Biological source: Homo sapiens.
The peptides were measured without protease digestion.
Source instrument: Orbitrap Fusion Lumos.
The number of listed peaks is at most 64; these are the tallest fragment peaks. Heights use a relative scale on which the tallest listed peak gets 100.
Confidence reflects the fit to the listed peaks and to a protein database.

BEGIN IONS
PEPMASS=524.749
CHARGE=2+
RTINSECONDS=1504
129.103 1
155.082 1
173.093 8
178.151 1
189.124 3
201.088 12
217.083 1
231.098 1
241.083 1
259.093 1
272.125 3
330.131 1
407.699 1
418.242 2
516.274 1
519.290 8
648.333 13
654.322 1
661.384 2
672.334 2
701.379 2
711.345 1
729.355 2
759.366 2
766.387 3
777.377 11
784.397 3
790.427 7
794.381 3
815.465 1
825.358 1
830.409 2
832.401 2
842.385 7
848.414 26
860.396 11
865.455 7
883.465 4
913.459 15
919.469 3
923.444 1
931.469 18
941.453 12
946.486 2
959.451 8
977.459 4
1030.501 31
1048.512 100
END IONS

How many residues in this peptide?
It has 10 residues.

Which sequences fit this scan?
AEAEETARTA (confidence 99%)

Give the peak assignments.
173.09: a2; 201.09: b2; 272.13: b3; 330.13: internal EAE; 418.24: y4; 519.29: y5; 648.33: y6; 759.37: y7-H2O; 777.38: y7; 830.41: y8-H2O; 848.41: y8; 959.45: b9; 977.46: y9
Probable second peptide in the scan: EEERKGMVA, charge 2, m/z 524.76; its peaks: 189.12: y2; 259.09: b2; 661.38: y6; 672.33: b5; 729.36: b6; 790.43: y7; 860.40: b7; 919.47: y8